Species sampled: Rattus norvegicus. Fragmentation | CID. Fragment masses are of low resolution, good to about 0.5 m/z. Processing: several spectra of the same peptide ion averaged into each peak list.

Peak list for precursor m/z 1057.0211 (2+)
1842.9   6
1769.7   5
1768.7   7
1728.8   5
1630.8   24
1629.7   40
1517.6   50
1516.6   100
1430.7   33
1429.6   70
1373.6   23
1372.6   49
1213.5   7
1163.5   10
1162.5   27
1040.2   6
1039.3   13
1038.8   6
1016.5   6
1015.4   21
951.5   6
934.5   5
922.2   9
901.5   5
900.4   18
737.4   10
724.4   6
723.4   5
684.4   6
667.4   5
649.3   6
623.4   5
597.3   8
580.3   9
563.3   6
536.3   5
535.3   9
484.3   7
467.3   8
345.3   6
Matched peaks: 345.3 y3+ +GLR, 623.4 y5+ +YD, 737.4 y6+ +N, 900.4 y7+ +Y, 1015.4 y8+ +D, 1162.5 y9+ +F, 1372.6 y11+ +PI, 1429.6 y12+ +G, 1516.6 y13+ +S, 1629.7 y14+ +I, 1728.8 y15+ +V, 1842.9 y16+ +N, 922.2 y16++, 484.3 b5+, 597.3 b6+ +I, 684.4 b7+ +S, 951.5 b10+ +GPI, 1213.5 b12+ +FD, 1768.7 b16+, 467.3 b5-NH3+, 580.3 b6-NH3+, 667.4 b7-NH3+, 723.4 b8-H2O+, 724.4 b8-NH3+, 934.5 b10-NH3+, 901.5 y7+ 13C, 1016.5 y8+ 13C, 1163.5 y9+ 13C, 1373.6 y11+ 13C, 1430.7 y12+ 13C, 1517.6 y13+ 13C, 1630.8 y14+ 13C, 1769.7 b16+ 13C
Top candidate: NGVNVISGPIFDYNYDGLR
Match probability: 99%
Calculated monoisotopic mass: 2112.0276 Da
Share of listed intensity explained: 92%
Backbone bonds with an ion: 12 of 18
Organism: Rattus norvegicus
Residues the ladder does not order: N1-V3, P9-I10, Y15-D16, G17-R19